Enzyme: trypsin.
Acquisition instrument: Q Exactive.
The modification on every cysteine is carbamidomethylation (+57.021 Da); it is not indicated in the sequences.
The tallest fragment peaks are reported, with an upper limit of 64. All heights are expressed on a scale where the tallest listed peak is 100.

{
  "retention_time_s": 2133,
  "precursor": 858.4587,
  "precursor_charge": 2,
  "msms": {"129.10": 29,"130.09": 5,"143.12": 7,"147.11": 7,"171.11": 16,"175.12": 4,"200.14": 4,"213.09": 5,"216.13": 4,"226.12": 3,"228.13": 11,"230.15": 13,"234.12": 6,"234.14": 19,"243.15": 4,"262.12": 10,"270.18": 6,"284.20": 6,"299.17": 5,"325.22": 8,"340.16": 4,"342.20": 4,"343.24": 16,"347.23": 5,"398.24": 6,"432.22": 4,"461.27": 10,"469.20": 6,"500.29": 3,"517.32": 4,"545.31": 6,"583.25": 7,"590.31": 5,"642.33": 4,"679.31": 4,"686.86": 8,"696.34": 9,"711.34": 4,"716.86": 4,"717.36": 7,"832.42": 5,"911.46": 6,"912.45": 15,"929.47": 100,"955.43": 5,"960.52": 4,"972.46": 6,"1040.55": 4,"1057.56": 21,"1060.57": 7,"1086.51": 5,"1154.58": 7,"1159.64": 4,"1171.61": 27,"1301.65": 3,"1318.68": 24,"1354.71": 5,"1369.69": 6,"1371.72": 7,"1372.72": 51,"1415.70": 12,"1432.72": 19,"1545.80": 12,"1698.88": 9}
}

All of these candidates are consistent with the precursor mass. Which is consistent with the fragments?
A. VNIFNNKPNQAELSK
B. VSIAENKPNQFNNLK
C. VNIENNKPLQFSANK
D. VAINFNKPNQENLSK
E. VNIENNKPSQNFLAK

Result: D, VAINFNKPNQENLSK.

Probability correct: 99%
Marked peaks: 129.10 = y1-H2O, 130.09 = y1-NH3, 143.12 = a2, 147.11 = y1, 171.11 = b2, 200.14 = IN-CO internal, 216.13 = y2-H2O, 228.13 = IN internal, 234.12 = NF-CO internal, 234.14 = y2, 243.15 = NK internal, 262.12 = NF internal, 284.20 = b3, 299.17 = AIN internal, 340.16 = PNQ internal, 347.23 = y3, 398.24 = b4, 461.27 = y4, 469.20 = PNQE internal, 545.31 = b5, 583.25 = PNQEN internal, 590.31 = y5, 642.33 = b6-NH3, 696.34 = PNQENL internal, 716.86 = y12++, 717.36 = y12++ isotope, 832.42 = y7, 911.46 = y8-H2O, 912.45 = y8-NH3, 929.47 = y8, 1040.55 = y9-NH3, 1057.56 = y9, 1154.58 = y10-NH3, 1171.61 = y10, 1301.65 = y11-NH3, 1318.68 = y11, 1369.69 = b12, 1415.70 = y12-NH3, 1432.72 = y12, 1545.80 = y13
Likely also present: TKLPDVTANDLEAAKK (2+, m/z 857.47): 230.15 = b2, 343.24 = b3, 1060.57 = y10, 1159.64 = y11, 1371.72 = y13